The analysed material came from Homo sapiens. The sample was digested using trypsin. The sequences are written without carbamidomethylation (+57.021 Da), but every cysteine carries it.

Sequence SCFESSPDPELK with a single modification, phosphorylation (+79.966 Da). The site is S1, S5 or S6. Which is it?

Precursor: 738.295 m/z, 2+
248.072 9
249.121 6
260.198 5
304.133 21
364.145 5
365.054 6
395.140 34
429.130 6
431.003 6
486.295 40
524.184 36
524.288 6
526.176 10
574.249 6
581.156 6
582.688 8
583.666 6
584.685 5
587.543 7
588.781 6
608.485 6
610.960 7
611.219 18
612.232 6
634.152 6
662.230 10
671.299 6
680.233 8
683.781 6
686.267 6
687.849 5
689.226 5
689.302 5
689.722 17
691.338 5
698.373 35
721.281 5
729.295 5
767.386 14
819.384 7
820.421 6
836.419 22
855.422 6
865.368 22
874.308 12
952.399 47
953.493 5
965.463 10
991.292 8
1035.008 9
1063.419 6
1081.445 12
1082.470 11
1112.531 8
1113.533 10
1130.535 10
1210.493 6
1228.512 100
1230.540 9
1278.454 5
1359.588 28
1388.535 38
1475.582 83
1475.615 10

The signal assigned to b5+ at 611.219 and y7+ at 865.368 is compatible with S6 and not with S5. Ion evidence (y8+ at 952.399, y10+ at 1228.512 and y11+ at 1388.535) fits S6, not S1. The modification lies on S6, hence SCFESS[Phospho]PDPELK.

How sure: 99%
Ions assigned: y2+ 260.20; y4+ 486.30; y6+ 698.37; y7+ 865.37; y8+ 952.40; y9+ 1081.45; y10+ 1228.51; y11+ 1388.54; b2+ 248.07; b3+ 395.14; b4+ 524.18; b5+ 611.22; y7-H3PO4+ 767.39; y9-H2O+ 1063.42; y10-H3PO4+ 1130.54; y10-H2O+ 1210.49; y11-NH3++ 686.27; b6-H3PO4+ 680.23; precursor-H3PO4++ 689.30; precursor-H2O++ 729.30; precursor+ 1475.58